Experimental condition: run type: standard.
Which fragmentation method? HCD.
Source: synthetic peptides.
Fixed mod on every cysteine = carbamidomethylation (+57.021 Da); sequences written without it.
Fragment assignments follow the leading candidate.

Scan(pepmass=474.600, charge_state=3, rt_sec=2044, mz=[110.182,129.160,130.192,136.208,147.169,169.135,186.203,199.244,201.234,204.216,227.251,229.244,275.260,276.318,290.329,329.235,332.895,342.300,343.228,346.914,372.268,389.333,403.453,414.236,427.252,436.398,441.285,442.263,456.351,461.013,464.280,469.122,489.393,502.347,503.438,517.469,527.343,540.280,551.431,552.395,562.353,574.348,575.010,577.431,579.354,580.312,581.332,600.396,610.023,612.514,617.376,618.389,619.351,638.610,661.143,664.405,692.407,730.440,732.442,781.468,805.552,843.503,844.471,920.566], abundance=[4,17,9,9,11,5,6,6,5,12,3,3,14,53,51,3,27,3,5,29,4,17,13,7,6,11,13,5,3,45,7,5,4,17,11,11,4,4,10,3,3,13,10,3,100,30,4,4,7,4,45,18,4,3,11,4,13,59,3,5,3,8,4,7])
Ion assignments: y8+ 843.503
Candidate: DGRLHILDINAGK
Confidence in the match: toss-up
Runners-up: none
Neutral mass: 1420.778 Da